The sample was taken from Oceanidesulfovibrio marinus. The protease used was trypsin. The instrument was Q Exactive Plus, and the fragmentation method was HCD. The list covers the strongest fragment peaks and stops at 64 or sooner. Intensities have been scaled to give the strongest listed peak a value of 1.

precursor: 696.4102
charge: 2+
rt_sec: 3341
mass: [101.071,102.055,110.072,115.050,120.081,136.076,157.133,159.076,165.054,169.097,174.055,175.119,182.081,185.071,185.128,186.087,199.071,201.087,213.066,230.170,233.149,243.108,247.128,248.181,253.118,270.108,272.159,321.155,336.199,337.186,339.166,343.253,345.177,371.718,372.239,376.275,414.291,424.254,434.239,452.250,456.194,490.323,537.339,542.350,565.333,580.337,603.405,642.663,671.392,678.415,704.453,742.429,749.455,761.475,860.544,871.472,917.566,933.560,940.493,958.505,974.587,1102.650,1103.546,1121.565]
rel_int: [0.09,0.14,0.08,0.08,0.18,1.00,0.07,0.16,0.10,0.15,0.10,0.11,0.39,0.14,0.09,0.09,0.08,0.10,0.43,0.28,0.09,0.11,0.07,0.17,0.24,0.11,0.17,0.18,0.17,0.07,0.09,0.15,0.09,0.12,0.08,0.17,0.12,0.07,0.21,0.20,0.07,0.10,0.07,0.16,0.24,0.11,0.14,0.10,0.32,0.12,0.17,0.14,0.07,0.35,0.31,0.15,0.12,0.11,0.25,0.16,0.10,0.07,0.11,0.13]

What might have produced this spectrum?
1) [+229.1629]-IFLTGVGGQGTL [very strong, 99%]

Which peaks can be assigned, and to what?
| m/z | ion |
|---|---|
| 101.071 | Q immonium |
| 120.081 | F immonium |
| 230.170 | intact tag |
| 233.149 | y2+ |
| 272.159 | y3-H2O+ |
| 343.253 | b1+ |
| 490.323 | b2+ |
| 603.405 | b3+ |
| 704.453 | b4+ |
| 761.475 | b5+ |
| 860.544 | b6+ |
| 917.566 | b7+ |
| 974.587 | b8+ |
| 1102.650 | b9+ |

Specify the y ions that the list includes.
y2.

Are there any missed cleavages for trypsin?
The peptide contains none.

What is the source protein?
Indolepyruvate ferredoxin oxidoreductase (DQK91_13380, A0A6P1ZF46), residues 6 to 17.

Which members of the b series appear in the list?
b1, b2, b3, b4, b5, b6, b7, b8 and b9.